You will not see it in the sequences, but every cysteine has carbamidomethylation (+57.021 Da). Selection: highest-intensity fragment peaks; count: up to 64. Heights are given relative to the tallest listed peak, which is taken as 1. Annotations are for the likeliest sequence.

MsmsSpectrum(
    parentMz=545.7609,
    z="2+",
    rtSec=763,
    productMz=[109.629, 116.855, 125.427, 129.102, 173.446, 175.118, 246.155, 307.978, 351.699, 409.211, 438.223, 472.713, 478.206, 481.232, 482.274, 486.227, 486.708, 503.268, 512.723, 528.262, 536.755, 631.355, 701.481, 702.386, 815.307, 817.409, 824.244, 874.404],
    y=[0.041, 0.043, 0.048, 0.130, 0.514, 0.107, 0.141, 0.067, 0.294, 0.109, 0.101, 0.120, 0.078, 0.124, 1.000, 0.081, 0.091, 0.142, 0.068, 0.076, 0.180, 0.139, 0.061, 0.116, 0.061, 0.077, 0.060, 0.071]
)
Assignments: 175.118: y1; 246.155: y2; 631.355: y5; 702.386: y6; 351.699: y6^2; 817.409: y7; 409.211: y7^2; 481.232: y9^2; 486.227: y4-17; 536.755: precursor-18^2
Interpretation: ESGDAKQEAR
Match confidence: 99%
Modifications: none; Elemental formula: C42H71N15O19; Calculated mass: 1089.5051 Da; Precursor mass error: +2.0 ppm; Bond coverage: 6 of 9; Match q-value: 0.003; Protein: Bacterial extracellular solute-binding protein, family 7 (HMPREF0397_0438, D5RB53); Protein's organism: Fusobacterium nucleatum; Measured neutral mass: 1089.507 Da

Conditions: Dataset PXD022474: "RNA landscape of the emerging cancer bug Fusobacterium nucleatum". The sample was prepared from Fusobacterium nucleatum subsp. nucleatum ATCC 23726. The sample: strain: ATCC 23726. The protease used was trypsin. The mass spectrometer used was Orbitrap Fusion, with HCD as the fragmentation method.